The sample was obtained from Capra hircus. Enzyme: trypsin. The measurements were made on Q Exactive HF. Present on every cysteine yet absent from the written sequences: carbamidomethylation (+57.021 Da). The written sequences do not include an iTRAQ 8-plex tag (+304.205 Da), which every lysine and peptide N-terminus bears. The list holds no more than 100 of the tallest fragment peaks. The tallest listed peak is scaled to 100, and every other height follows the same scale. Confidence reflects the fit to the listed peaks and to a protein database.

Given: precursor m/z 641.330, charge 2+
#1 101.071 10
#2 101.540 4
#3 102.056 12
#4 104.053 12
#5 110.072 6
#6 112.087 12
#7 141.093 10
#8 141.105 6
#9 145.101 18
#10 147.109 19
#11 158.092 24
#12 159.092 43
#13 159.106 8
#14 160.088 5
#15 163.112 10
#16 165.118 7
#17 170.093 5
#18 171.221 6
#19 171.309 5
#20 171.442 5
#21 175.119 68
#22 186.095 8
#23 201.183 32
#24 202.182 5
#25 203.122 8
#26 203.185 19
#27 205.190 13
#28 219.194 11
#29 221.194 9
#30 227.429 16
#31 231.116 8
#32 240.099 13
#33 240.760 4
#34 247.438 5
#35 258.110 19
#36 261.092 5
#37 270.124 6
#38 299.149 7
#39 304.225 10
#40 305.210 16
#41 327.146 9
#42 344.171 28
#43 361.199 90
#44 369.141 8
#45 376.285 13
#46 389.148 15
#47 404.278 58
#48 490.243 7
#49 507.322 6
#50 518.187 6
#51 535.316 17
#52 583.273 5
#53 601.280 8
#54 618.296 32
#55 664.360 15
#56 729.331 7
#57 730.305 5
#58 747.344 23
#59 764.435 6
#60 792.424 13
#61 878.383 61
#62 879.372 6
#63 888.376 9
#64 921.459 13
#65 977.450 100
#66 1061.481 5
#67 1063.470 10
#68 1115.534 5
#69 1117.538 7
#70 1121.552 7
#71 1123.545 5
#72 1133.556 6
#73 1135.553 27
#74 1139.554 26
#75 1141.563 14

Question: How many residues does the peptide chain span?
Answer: The peptide has 7 residues.

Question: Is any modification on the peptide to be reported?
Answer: Negative.

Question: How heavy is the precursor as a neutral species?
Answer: The neutral mass is 1280.645 Da, from (m/z − 1.00728) × 2.

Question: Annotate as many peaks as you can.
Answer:
175.119: y1
361.199: y2
490.243: y3
618.296: y4
747.344: y5
878.383: y6
404.278: b1
535.316: b2
664.360: b3
792.424: b4
921.459: b5
158.092: y1-NH3
344.171: y2-NH3
601.280: y4-NH3
729.331: y5-H2O
730.305: y5-NH3
376.285: a1
507.322: a2
240.099: int EQ-H2O
258.110: int EQ
261.092: int ME
389.148: int MEQ
101.071: Q immonium
102.056: E immonium
104.053: M immonium
112.087: R-NH3 immonium
159.092: W immonium
305.210: cleaved tag

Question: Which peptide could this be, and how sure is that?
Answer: VMEQEWR (confidence 99%)

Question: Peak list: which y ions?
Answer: y1, y2, y3, y4, y5 and y6.

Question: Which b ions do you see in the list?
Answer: b1, b2, b3, b4 and b5.

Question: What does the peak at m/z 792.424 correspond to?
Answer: m/z 792.424 is assigned as b4, that is, the first 4 residues (VMEQ), charge 1+.